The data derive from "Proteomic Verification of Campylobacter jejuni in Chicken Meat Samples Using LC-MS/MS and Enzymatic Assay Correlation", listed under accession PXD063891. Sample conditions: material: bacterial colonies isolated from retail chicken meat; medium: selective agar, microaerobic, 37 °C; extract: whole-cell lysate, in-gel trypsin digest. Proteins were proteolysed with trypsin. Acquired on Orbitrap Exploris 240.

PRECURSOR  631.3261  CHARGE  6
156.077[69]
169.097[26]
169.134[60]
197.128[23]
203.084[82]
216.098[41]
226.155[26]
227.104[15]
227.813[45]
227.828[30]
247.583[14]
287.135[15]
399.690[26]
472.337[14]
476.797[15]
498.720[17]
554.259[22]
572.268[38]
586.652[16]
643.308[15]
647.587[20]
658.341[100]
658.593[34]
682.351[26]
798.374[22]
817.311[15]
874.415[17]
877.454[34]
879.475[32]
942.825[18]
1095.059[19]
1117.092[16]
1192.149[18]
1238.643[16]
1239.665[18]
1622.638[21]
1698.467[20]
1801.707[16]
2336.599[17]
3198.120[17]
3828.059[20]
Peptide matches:
#1 QGTSPTVSQAPVPESKTETTPAPKPATAPKPSGDSAKH, about even, 60%
Fragment assignments: 156.08 = y1, 572.27 = b6, 877.45 = y26^3+, 682.35 = y14^2+, 399.69 = y8^2+, 554.26 = b6-H2O, 798.37 = y8, 1095.06 = y22^2+, 942.83 = y28^3+, 287.14 = b3